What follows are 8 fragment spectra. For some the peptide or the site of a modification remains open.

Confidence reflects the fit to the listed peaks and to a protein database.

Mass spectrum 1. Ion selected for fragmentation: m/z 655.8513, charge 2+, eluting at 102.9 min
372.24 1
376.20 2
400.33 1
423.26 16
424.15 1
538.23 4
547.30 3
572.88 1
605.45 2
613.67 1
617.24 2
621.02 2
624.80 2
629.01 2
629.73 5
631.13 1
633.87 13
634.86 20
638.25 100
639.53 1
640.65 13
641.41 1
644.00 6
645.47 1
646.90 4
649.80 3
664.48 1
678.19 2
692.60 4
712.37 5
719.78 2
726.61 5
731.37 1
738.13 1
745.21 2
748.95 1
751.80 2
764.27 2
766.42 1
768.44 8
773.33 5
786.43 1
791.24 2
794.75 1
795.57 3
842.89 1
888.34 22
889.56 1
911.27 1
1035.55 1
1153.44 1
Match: [TMT6plex]-GLFPEN[Deamidated]FTR
Confidence: 99%
Modifications: a TMT 6/10/11-plex tag on the N-terminus and deamidation on N6
Elemental formula: C58[13C]4H92N13[15N]O17
Explained intensity: 19%
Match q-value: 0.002
Neutral mass: 1309.688 Da
Fragment ions: 423.26 y(3), 424.15 y(3) iso1, 538.23 y(4), 547.30 b(3), 646.90 p-H2O++, 773.33 b(5), 888.34 b(6)

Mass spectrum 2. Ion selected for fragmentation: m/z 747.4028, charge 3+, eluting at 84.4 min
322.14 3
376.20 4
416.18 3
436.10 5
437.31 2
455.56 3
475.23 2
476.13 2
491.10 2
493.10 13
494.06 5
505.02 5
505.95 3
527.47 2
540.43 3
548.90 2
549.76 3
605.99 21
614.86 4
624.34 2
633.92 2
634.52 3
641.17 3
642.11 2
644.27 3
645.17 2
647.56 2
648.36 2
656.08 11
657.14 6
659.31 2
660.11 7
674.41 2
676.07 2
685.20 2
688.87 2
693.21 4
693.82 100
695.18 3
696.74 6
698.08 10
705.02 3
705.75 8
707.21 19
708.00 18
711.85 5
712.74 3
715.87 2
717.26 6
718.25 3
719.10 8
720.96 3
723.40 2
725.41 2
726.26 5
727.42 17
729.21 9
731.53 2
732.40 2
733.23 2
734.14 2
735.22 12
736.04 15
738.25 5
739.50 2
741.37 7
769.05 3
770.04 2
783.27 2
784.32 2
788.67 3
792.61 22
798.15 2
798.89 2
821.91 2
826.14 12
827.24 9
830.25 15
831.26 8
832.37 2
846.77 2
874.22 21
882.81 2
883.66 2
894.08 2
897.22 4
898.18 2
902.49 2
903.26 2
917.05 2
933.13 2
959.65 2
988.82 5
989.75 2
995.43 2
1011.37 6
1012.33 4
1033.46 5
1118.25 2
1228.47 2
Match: [TMT6plex]-LTGSELPSTINAGLYGNFR picked at isotope +1
Confidence: 98%
Modifications: a TMT 6/10/11-plex tag on the N-terminus
Elemental formula: C97[13C]4H160N25[15N]O31
Explained intensity: 37%
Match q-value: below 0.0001
Organism: Mus musculus
Neutral mass: 2239.187 Da (M+1 peak)
Fragment ions: 322.14 y(2), 416.18 a(2), 436.10 y(3), 493.10 y(4), 494.06 y(4) iso1, 605.99 b(10)-H2O++, 656.08 y(5), 657.14 y(5) iso1, 698.08 b(12)-H2O++, 707.21 b(12)++, 717.26 b(5), 718.25 b(5) iso1, 736.04 b(13)++, 792.61 b(14)++, 826.14 y(7) or y(15)++, 830.25 b(6), 831.26 b(6) iso1, 874.22 b(15)++, 897.22 y(8), 898.18 y(8) iso1, 1011.37 y(9), 1012.33 y(9) iso1, 1228.47 b(10)

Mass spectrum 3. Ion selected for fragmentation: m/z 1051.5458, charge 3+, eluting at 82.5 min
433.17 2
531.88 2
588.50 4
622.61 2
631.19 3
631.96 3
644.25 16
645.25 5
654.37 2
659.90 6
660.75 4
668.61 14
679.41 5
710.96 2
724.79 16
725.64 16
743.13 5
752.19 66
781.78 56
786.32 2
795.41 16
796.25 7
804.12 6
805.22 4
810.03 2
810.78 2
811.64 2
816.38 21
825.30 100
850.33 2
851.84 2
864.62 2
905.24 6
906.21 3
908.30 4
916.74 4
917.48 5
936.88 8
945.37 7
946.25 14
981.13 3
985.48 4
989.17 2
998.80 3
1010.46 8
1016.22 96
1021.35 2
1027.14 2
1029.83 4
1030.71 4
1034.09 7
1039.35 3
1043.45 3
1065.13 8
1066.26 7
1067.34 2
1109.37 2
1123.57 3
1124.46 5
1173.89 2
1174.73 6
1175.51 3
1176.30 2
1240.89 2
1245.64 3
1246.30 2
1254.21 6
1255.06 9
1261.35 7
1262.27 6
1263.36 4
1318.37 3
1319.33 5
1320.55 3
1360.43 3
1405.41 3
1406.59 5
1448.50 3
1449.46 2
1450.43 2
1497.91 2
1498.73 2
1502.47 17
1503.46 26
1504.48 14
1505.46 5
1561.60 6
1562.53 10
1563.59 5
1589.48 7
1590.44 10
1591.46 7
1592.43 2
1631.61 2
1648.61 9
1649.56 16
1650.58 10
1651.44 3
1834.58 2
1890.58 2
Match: [TMT6plex]-K[TMT6plex]C[Carbamidomethyl]EWLC[Carbamidomethyl]LLSPSGPVC[Carbamidomethyl]TC[Carbamidomethyl]PNGK[TMT6plex] picked at isotope +2
Confidence: 99%
Modifications: a TMT 6/10/11-plex tag on the N-terminus, a TMT 6/10/11-plex tag on K1, carbamidomethylation on C2, carbamidomethylation on C6, carbamidomethylation on C15, carbamidomethylation on C17 and a TMT 6/10/11-plex tag on K21
Elemental formula: C128[13C]12H227N32[15N]3O38S4
Explained intensity: 46%
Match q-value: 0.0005
Organism: Mus musculus
Neutral mass: 3151.616 Da (M+2 peak)
Fragment ions: 433.17 y(2), 631.19 y(9)++, 644.25 y(4), 645.25 y(4) iso1, 668.61 b(6)++, 724.79 b(7)++, 752.19 y(12)++, 781.78 b(8)++, 795.41 y(13)++, 804.12 y(5), 825.30 b(9)++, 851.84 y(14)++, 905.24 y(6), 906.21 y(6) iso1, 916.74 b(11)++, 945.37 b(12)++, 1043.45 b(14)++, 1123.57 b(15)++, 1173.89 b(16)++, 1261.35 y(9), 1262.27 y(9) iso1, 1318.37 y(10), 1405.41 y(11), 1448.50 b(7), 1449.46 b(7) iso1, 1502.47 y(12), 1561.60 b(8), 1589.48 y(13), 1631.61 b(9)-NH3, 1648.61 b(9)

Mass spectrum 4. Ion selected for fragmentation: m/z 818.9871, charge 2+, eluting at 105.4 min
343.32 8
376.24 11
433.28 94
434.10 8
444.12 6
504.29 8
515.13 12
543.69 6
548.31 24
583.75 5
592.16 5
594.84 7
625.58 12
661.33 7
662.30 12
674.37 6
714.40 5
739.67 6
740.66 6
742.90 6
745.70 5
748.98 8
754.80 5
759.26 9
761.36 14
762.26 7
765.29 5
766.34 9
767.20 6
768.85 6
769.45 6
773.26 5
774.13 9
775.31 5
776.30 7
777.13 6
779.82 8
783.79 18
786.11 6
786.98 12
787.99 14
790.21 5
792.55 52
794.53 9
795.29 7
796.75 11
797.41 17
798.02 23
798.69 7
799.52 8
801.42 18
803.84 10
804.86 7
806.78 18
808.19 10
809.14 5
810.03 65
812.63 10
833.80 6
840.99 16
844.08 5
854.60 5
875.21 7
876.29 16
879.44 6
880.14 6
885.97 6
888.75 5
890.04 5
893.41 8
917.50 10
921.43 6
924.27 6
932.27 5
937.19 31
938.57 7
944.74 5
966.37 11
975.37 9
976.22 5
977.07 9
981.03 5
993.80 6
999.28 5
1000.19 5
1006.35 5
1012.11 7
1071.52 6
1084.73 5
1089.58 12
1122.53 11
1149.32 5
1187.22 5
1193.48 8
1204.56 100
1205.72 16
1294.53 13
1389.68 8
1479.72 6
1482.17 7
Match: [TMT6plex]-LTAFVNTLN[Deamidated]GK[TMT6plex]
Confidence: 99%
Modifications: a TMT 6/10/11-plex tag on the N-terminus, deamidation on N9 and a TMT 6/10/11-plex tag on K11
Elemental formula: C69[13C]8H127N15[15N]2O21
Explained intensity: 40%
Organism: Mus musculus
Neutral mass: 1635.960 Da
Fragment ions: 343.32 b(1), 376.24 y(1), 433.28 y(2), 434.10 y(2) iso1, 444.12 b(2), 515.13 b(3), 548.31 y(3), 661.33 y(4), 662.30 b(4), 761.36 b(5), 810.03 p-H2O++, 876.29 y(6), 975.37 y(7), 976.22 y(7) iso1, 1071.52 b(8)-H2O, 1089.58 b(8), 1122.53 y(8), 1193.48 y(9), 1204.56 b(9), 1205.72 b(9) iso1, 1294.53 y(10)

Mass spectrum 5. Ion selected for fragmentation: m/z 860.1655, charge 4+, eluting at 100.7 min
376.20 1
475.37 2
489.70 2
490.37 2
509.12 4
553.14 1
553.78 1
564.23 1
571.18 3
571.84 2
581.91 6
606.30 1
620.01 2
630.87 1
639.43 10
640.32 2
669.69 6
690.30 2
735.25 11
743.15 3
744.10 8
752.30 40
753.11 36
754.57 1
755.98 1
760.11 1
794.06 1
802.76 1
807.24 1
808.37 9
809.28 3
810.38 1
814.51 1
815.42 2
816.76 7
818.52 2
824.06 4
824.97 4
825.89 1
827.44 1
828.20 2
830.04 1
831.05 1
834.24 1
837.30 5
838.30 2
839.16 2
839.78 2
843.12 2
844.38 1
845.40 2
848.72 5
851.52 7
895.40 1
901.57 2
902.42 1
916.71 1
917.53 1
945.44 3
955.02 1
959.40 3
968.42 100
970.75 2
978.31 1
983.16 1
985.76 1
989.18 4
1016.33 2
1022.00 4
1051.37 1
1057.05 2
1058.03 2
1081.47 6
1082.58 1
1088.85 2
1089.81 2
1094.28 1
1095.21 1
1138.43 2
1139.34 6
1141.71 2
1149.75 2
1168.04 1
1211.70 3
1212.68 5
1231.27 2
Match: [TMT6plex]-YK[TMT6plex]VEYPVMYSTDPEN[Deamidated]GHMFNC[Carbamidomethyl]IQR
Confidence: 85%
Modifications: a TMT 6/10/11-plex tag on the N-terminus, a TMT 6/10/11-plex tag on K2, deamidation on N15 and carbamidomethylation on C21
Elemental formula: C147[13C]8H231N35[15N]2O45S3
Explained intensity: 47%
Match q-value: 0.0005
Organism: Mus musculus
Neutral mass: 3436.633 Da
Fragment ions: 581.91 y(9)++, 639.43 y(10)++, 690.30 y(5), 735.25 b(8)++, 744.10 y(12)-NH3++, 752.30 y(12)++, 837.30 y(6), 838.30 y(6) iso1, 968.42 y(7)

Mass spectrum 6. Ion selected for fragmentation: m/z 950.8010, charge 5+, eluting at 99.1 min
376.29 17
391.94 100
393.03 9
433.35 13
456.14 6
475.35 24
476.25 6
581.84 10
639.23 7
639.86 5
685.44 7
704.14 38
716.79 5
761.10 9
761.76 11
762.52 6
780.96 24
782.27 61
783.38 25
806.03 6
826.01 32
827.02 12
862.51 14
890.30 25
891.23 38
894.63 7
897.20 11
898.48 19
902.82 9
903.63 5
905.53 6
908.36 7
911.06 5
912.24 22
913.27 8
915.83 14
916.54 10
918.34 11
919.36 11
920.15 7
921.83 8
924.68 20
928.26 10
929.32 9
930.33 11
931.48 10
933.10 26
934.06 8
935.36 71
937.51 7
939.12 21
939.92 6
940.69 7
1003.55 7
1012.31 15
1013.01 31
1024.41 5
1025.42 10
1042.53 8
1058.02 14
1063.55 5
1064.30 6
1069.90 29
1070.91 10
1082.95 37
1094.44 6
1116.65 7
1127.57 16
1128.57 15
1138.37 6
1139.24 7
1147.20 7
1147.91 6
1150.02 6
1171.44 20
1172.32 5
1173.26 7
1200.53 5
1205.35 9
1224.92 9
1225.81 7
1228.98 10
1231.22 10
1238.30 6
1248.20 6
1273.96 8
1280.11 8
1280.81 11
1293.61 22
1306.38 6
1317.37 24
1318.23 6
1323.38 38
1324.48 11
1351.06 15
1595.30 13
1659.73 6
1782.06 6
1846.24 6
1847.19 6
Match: [TMT6plex]-K[TMT6plex]EDSDEDEDEEDEDDSDEDEDDEEEDEFEPPIVK[TMT6plex] picked at isotope +2
Confidence: 99%
Modifications: a TMT 6/10/11-plex tag on the N-terminus, a TMT 6/10/11-plex tag on K1 and a TMT 6/10/11-plex tag on K34
Elemental formula: C185[13C]12H290N39[15N]3O93
Explained intensity: 38%
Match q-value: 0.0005
Organism: Mus musculus
Neutral mass: 4748.969 Da (M+2 peak)
Fragment ions: 376.29 y(1), 391.94 y(5)++, 475.35 y(2), 476.25 y(2) iso1, 581.84 b(6)++, 639.23 b(7)++, 685.44 y(4), 704.14 b(8)++, 780.96 y(11)++, 782.27 y(5), 783.38 y(5) iso1, 826.01 b(10)++, 890.30 b(11)++, 894.63 y(6)-NH3, 918.34 b(4), 1012.31 b(13)++, 1069.90 b(14)++, 1082.95 y(16)++, 1127.57 b(15)++, 1147.20 y(17)++, 1171.44 b(16)++, 1228.98 b(17)++, 1248.20 y(19)++

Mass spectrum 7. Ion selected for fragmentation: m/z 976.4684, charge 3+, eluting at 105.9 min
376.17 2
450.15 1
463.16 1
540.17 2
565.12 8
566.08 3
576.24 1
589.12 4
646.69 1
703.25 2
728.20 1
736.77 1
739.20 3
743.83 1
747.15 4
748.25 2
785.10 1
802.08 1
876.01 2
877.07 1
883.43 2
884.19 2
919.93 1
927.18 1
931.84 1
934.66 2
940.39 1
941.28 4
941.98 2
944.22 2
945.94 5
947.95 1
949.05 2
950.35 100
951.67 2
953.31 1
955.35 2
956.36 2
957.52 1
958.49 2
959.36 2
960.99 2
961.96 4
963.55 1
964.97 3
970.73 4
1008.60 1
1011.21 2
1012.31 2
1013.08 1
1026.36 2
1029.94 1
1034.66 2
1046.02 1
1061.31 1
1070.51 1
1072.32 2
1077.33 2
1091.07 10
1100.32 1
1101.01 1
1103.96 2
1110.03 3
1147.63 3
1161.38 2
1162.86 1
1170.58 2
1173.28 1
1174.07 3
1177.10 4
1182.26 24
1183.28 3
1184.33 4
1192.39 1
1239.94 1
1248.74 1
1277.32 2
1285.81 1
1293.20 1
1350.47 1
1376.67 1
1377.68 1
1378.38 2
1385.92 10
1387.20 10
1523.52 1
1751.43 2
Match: [TMT6plex]-GYDYGPQFQGIC[Carbamidomethyl]EATLEGEQGK[TMT6plex], carrying a sodium ion in place of a proton (+21.982 Da) at an undetermined site
Confidence: 90%
Organism: Mus musculus
Neutral mass: 2926.383 Da
Fragment ions: 376.17 y(1), 565.12 b(3), 566.08 b(3) iso1, 747.15 y(5), 748.25 y(5) iso1, 950.35 y(15)-H2O++, 960.99 b(15)-H2O++, 1026.36 b(16)++, 1091.07 b(17)++, 1182.26 y(19)++

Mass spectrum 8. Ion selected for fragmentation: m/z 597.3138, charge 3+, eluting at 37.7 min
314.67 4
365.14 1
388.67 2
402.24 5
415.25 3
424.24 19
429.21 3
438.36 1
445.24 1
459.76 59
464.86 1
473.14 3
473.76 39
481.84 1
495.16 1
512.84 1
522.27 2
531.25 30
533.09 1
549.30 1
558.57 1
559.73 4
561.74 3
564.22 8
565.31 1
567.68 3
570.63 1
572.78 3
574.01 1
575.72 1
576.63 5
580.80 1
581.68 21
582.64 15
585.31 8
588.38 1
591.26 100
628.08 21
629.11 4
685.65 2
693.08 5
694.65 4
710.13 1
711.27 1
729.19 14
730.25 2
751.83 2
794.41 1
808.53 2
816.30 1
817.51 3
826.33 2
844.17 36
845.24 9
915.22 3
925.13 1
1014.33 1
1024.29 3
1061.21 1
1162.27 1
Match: [TMT6plex]-QSFTT[Dehydrated]VADTPENLR
Confidence: 75%
Runners-up: [TMT6plex]-QSFT[Dehydrated]TVADTPENLR 10%
The site of the modification is ambiguous.
Organism: Mus musculus
Neutral mass: 1788.920 Da
Fragment ions under the best match: 314.67 y(5)++, 402.24 y(3), 473.76 b(7)++, 522.27 b(8)-H2O++, 531.25 b(8)++ or y(4), 564.22 a(3), 572.78 b(9)-H2O++, 581.68 b(9)++, 591.26 p-H2O+++, 628.08 y(5), 629.11 y(5) iso1, 693.08 b(4), 694.65 b(11)++, 729.19 y(6), 730.25 y(6) iso1, 751.83 b(12)++, 808.53 b(13)++, 844.17 y(7), 845.24 y(7) iso1, 915.22 y(8)

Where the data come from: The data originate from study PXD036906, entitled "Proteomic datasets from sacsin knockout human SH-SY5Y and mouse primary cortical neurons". The origin of the sample is Mus musculus. Proteolysis: trypsin. Dissociation method: CID. The fragment scans are low resolution (about ±0.5 m/z).